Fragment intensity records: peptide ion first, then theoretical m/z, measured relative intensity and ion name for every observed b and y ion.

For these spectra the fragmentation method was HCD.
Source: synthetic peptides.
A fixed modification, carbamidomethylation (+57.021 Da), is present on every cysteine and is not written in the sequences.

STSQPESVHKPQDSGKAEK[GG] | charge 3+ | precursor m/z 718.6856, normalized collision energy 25
189.0870 / 10 b2
261.1557 / 2 y1
404.1776 / 7 b4
461.2354 / 1 y3
537.2647 / 5 y9^2
601.3122 / 5 y10^2
669.8417 / 6 y11^2
733.3839 / 3 y6
762.8919 / 5 y13^2
827.4132 / 2 y14^2
848.4108 / 1 y7
875.9396 / 100 y15^2
939.9689 / 2 y16^2
947.4505 / 3 b18^2
953.4323 / 1 b9
983.4849 / 13 y17^2
1073.5222 / 6 y9
1081.5272 / 2 b10

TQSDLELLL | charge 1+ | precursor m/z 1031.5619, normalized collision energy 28
230.1135 / 38 b2
245.1860 / 6 y2
317.1456 / 9 b3
358.2700 / 3 y3
432.1725 / 42 b4
487.3126 / 3 y4
545.2566 / 42 b5
674.2991 / 85 b6
787.3832 / 100 b7
900.4673 / 41 b8

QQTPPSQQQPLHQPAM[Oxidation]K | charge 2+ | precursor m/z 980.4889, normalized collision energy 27
257.1244 / 10 b2
294.1482 / 4 y2
358.1721 / 9 b3
462.2381 / 33 y4
590.2966 / 4 y5
727.3556 / 7 y6
767.3682 / 3 b7
801.9065 / 100 y14^2
852.4303 / 23 y15^2
907.4362 / 3 b16^2
937.4924 / 18 y8
1193.6095 / 3 y10
1321.6681 / 4 y11
1370.6812 / 5 b12
1498.7397 / 6 b13
1505.7529 / 5 y13
1602.8057 / 15 y14
1703.8534 / 4 y15

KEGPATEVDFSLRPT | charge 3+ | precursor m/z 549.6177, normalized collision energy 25
120.0655 / 31 y1
217.1183 / 53 y2
258.1448 / 3 b2
287.1714 / 6 y5^2
292.6556 / 3 b6^2
357.1768 / 8 b7^2
360.7056 / 23 y6^2
373.2194 / 21 y3
406.7111 / 10 b8^2
418.2191 / 5 y7^2
464.2245 / 20 b9^2
467.7533 / 4 y8^2
483.2562 / 23 b5
486.3035 / 50 y4
532.2745 / 5 y9^2
537.7587 / 7 b10^2
573.3355 / 100 y5
581.2748 / 8 b11^2
584.3038 / 18 b6
695.3541 / 4 y13^2
713.3464 / 93 b7
715.8674 / 71 b13^2
720.4039 / 51 y6
812.4149 / 22 b8
835.4308 / 71 y7
927.4418 / 46 b9
934.4993 / 10 y8
1074.5103 / 4 b10

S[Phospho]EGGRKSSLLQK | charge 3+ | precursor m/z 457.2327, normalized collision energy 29
147.1128 / 19 y1
275.1714 / 5 y2
388.2554 / 8 y3
501.3395 / 4 y4
508.8142 / 22 y9^2
537.3250 / 100 y10^2
588.3715 / 5 y5
601.8462 / 19 y11^2
675.4036 / 6 y6

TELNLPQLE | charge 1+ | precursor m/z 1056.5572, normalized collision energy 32
148.0604 / 3 y1
231.0975 / 23 b2
261.1445 / 4 y2
344.1816 / 14 b3
389.2031 / 7 y3
458.2245 / 22 b4
486.2558 / 100 y4
571.3086 / 19 b5
599.3399 / 8 y5
668.3614 / 4 b6
796.4199 / 5 b7
909.5040 / 2 b8

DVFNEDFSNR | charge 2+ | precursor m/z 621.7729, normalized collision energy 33
175.1190 / 15 y1
215.1026 / 37 b2
289.1619 / 8 y2
362.1711 / 5 b3
376.1939 / 27 y3
523.2623 / 71 y4
638.2892 / 63 y5
767.3318 / 59 y6
881.3748 / 100 y7
1028.4432 / 75 y8